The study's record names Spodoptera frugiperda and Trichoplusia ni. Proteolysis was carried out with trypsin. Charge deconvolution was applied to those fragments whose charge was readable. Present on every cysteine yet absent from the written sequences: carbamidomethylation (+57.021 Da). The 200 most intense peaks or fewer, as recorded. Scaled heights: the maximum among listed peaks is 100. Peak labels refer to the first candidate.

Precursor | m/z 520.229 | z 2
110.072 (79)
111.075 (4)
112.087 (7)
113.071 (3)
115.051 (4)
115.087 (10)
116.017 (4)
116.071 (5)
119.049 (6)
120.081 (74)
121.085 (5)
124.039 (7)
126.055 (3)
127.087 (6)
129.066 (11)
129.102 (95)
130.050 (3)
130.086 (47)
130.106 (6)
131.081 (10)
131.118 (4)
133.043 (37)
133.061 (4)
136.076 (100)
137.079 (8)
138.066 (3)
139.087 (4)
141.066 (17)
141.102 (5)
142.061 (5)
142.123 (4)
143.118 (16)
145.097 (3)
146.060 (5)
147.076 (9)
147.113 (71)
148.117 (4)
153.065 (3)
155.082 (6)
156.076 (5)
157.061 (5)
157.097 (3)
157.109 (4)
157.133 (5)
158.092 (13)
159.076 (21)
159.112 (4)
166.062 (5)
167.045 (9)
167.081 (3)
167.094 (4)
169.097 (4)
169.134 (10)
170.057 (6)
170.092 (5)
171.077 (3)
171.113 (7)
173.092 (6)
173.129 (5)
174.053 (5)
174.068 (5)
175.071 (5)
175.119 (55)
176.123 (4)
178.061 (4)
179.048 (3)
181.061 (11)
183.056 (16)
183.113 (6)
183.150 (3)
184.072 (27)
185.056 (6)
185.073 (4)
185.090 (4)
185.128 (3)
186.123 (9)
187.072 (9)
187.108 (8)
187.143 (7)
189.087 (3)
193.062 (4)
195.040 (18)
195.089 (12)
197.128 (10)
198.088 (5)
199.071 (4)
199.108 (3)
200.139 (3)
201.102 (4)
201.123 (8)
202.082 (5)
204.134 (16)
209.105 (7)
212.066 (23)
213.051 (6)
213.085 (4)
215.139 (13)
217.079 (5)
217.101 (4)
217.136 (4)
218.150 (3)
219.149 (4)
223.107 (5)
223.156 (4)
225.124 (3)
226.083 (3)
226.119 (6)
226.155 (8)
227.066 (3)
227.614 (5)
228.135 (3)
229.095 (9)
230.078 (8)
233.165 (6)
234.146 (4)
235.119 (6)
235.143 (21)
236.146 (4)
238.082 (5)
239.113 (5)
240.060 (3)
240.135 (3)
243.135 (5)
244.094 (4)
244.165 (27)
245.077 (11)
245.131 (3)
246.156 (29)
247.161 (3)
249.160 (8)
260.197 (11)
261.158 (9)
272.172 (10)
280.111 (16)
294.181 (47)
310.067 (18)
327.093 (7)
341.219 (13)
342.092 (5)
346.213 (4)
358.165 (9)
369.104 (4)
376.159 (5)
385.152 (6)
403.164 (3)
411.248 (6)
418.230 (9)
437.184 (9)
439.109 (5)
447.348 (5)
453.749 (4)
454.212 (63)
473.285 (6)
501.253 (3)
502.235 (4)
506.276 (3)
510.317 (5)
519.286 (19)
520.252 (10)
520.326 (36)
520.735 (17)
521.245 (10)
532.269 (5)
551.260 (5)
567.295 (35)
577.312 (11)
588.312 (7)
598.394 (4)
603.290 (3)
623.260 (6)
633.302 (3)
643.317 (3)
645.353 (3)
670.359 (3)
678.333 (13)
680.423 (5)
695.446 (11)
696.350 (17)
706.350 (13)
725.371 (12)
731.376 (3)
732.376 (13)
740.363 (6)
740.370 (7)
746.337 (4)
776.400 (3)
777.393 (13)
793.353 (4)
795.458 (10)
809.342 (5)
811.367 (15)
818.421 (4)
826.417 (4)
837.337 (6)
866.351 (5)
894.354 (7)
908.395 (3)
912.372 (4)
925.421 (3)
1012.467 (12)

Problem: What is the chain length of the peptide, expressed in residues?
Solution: It contains 8 residues.

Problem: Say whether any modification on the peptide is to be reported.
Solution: None to report.

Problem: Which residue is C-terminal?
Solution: Lysine, K.

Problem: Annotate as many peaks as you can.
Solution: 147.113 = y1, 294.181 = y2, 454.212 = y3, 567.295 = y4, 696.350 = y5, 811.367 = y6, 925.421 = y7, 229.095 = b2, 129.102 = y1-H2O, 130.086 = y1-NH3, 437.184 = y3-NH3, 678.333 = y5-H2O, 793.353 = y6-H2O, 908.395 = y7-NH3, 212.066 = b2-NH3, 327.093 = b3-NH3, 201.102 = a2, 385.152 = ELC-H2O internal, 403.164 = ELC internal, 120.081 = Imm-F, 133.043 = Imm-C(cam), 121.085 = Imm-F isotope, 130.106 = y1-H2O isotope, 148.117 = y1 isotope

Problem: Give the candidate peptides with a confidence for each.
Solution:
1. NNDELCFK: 99%

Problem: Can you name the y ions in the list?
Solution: y1, y2, y3, y4, y5, y6 and y7.